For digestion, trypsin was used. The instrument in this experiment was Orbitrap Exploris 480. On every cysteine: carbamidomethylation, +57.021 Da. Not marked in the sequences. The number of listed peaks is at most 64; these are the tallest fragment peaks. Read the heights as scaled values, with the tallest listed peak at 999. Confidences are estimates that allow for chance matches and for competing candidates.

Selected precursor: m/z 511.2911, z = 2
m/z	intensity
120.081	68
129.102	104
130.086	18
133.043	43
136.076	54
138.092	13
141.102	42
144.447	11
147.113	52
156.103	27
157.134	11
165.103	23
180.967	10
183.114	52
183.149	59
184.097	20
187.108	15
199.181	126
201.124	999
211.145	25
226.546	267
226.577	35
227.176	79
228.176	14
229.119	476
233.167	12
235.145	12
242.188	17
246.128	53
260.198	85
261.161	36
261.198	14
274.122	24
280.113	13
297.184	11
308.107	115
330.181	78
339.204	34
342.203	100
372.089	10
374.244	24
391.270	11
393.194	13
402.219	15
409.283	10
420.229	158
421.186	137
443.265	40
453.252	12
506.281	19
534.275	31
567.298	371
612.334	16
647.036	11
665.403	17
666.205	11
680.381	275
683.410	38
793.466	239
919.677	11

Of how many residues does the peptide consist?
Residues: 8.

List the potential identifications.
DLLIFCIK, very strong

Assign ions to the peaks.
147.113 -> y1, 260.198 -> y2, 420.229 -> y3, 567.298 -> y4, 680.381 -> y5, 793.466 -> y6, 229.119 -> b2, 342.203 -> b3, 129.102 -> y1-18, 130.086 -> y1-17, 242.188 -> y2-18, 402.219 -> y3-18, 201.124 -> a2, 199.181 -> int LL-28, 227.176 -> int LL, 233.167 -> int IF-28, 246.128 -> int CI-28, 261.161 -> int IF, 274.122 -> int CI, 280.113 -> int FC-28, 308.107 -> int FC, 374.244 -> int LIF, 534.275 -> int LIFC, 120.081 -> F immonium, 133.043 -> C(cam) immonium

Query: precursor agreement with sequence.
The m/z calculates to 511.2912, so the error is -0.1 ppm.